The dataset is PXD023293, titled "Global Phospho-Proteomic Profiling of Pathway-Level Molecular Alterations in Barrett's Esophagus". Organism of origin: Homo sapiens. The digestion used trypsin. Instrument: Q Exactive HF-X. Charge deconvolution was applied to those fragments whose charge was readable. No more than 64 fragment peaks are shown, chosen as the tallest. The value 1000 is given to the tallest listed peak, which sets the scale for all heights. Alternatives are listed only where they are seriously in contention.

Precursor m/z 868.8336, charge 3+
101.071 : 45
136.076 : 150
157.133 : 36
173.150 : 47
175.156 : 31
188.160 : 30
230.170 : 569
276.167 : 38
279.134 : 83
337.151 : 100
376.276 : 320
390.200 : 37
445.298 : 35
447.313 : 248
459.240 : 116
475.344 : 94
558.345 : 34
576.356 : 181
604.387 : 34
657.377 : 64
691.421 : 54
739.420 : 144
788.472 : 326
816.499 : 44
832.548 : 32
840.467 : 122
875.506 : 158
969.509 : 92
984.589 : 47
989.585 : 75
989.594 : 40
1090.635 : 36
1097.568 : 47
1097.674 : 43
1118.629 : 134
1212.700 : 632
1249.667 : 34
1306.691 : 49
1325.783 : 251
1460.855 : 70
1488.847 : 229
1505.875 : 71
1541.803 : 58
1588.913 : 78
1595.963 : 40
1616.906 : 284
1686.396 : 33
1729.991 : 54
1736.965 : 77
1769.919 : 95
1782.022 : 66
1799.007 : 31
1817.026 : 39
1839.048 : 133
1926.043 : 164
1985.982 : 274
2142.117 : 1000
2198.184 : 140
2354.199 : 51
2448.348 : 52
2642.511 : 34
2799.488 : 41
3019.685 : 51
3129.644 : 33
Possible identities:
  [TMT6plex]-GGDK[TMT6plex]PALDLYQLSPSEVK[TMT6plex] - confident
Monoisotopic mass: 2603.4779 Da
Error: +0.4 ppm
Intensity explained: 47%
Backbone bonds with an ion: 14 of 17
Protein: Phosphorylase b kinase regulatory subunit beta (PHKB, Q93100)
Precursor neutral mass: 2603.479 Da
Fragment ions: [(376.28, "y1 +K[TMT6plex]"), (475.34, "y2 +V"), (604.39, "y3 +E"), (691.42, "y4 +S"), (788.47, "y5 +P"), (875.51, "y6 +S"), (459.24, "b3 +[TMT6plex]-GGD"), (816.50, "b4 +K[TMT6plex]"), (984.59, "b6 +PA"), (1097.67, "b7 +L"), (1212.70, "b8 +D"), (1325.78, "b9 +L"), (1488.85, "b10 +Y"), (1616.91, "b11 +Q"), (1729.99, "b12 +L"), (1817.03, "b13 +S"), (1799.01, "b13-18"), (1460.86, "a10"), (1588.91, "a11"), (101.07, "Q immonium"), (136.08, "Y immonium"), (230.17, "intact tag")]